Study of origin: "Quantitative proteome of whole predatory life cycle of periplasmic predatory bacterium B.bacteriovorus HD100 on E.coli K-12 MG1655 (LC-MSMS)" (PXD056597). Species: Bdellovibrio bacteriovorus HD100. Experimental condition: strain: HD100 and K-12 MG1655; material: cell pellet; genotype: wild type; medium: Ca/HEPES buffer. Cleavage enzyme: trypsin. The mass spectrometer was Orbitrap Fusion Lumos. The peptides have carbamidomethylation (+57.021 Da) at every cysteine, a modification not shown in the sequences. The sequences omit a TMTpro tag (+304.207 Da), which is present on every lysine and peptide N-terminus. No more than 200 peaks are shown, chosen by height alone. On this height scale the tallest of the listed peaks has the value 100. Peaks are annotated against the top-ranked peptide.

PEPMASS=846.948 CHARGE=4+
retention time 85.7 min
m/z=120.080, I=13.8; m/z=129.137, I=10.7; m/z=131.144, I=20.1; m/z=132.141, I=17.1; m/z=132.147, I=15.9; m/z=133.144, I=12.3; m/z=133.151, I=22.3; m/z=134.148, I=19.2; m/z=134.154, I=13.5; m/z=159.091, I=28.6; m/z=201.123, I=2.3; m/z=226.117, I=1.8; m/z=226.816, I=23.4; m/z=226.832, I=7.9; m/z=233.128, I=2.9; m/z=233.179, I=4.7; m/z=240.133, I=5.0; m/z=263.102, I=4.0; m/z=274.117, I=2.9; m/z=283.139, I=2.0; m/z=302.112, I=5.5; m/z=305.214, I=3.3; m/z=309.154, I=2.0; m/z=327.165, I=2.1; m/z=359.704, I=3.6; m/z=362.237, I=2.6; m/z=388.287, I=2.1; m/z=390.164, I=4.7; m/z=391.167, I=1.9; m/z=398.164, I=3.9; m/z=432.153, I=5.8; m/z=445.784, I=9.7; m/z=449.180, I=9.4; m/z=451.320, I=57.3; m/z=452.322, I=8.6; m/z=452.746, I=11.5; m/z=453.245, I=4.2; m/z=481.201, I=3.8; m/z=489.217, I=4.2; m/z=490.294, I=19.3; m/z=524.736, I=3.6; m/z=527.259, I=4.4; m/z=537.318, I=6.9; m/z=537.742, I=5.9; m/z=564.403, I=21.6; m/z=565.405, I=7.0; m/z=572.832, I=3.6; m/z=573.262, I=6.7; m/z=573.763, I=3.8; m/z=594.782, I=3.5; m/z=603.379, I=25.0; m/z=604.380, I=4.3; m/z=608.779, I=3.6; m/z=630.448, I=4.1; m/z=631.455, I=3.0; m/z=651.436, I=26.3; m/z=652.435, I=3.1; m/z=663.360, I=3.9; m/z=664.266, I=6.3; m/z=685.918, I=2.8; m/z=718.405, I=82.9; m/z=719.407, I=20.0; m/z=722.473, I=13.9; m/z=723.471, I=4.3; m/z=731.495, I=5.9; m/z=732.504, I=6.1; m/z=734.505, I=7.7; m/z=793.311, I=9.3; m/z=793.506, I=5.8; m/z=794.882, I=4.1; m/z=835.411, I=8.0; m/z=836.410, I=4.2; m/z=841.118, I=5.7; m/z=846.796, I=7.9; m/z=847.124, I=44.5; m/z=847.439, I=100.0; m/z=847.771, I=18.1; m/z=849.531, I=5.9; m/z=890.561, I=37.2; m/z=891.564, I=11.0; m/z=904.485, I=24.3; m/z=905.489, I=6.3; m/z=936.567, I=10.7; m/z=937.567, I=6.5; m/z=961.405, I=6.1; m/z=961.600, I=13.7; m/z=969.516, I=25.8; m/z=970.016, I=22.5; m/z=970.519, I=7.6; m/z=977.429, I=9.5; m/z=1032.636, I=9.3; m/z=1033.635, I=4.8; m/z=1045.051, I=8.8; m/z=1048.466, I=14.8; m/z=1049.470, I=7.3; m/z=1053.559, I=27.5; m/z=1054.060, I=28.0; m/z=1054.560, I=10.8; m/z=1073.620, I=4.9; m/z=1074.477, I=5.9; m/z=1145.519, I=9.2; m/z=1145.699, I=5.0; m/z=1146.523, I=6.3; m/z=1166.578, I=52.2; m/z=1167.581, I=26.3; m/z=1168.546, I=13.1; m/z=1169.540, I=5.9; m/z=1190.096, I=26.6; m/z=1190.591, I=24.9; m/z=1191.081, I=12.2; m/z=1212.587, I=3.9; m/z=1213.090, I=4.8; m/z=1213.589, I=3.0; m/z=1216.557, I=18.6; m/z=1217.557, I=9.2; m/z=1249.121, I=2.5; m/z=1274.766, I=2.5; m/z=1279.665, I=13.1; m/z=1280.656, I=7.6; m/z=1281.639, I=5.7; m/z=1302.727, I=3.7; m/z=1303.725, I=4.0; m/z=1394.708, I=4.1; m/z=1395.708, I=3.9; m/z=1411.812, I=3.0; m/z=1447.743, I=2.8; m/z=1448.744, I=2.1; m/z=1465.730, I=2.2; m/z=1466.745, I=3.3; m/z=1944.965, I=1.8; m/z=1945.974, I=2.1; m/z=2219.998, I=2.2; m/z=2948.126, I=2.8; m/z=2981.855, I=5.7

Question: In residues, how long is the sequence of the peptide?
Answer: 26 amino acid residues.

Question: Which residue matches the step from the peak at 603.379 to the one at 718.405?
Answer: Observed 115.026, residue mass 115.027, matched to aspartate (D).

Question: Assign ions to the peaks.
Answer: 451.320: y1 +K, 564.403: y2 +L, 651.436: y3 +S, 722.473: y4 +A, 793.506: y5 +A, 890.561: y6 +P, 445.784: y6++, 961.600: y7 +A, 1032.636: y8 +A, 1274.766: y10 +EL, 1411.812: y11 +H, 969.516: y16++, 1053.559: y18++ +PA, 362.237: b1 +G, 490.294: b2 +Q, 603.379: b3 +I, 718.405: b4 +D, 904.485: b5 +W, 1166.578: b7 +FD, 1279.665: b8 +I, 1447.743: b10 +PA, 1212.587: b19++, 1045.051: y18-NH3++, 201.123: int. SL, 226.117: int. APG, 240.133: int. AAP, 263.102: int. FD, 274.117: int. DW-CO, 283.139: int. PGQ, 302.112: int. DW, 327.165: int. PAAS, 398.164: int. PGQD, 449.180: int. DWF, 664.266: int. PGQDEH, 120.080: F immonium, 159.091: W immonium, 305.214: whole tag, 129.137: reporter ion, 131.144: reporter ion, 132.141: reporter ion, 132.147: reporter ion, 133.144: reporter ion, 133.151: reporter ion, 134.148: reporter ion, 134.154: reporter ion, 452.322: y1 isotope, 565.405: y2 isotope, 604.380: b3 isotope, 652.435: y3 isotope, 719.407: b4 isotope, 723.471: y4 isotope, 891.564: y6 isotope, 905.489: b5 isotope, 970.016: y16++ isotope, 970.519: y16++ 2nd isotope, 1033.635: y8 isotope, 1054.060: y18++ isotope, 1054.560: y18++ 2nd isotope, 1167.581: b7 isotope, 1213.090: b19++ isotope, 1213.589: b19++ 2nd isotope, 1448.744: b10 isotope

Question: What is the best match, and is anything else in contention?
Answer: GQIDWFDIPAPGQDEHELAAPAASLK
How sure: near certain

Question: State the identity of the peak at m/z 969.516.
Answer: m/z 969.516 represents y16++, namely the last 16 residues (PGQDEHELAAPAASLK), charge 2+.

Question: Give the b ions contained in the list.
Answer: b1, b2, b3, b4, b5, b7, b8, b10 and b19.

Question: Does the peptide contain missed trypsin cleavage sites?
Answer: It has none.

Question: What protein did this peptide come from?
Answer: YncI copper-binding domain-containing protein (Bd2065, Q6MLE6), residues 125 to 150.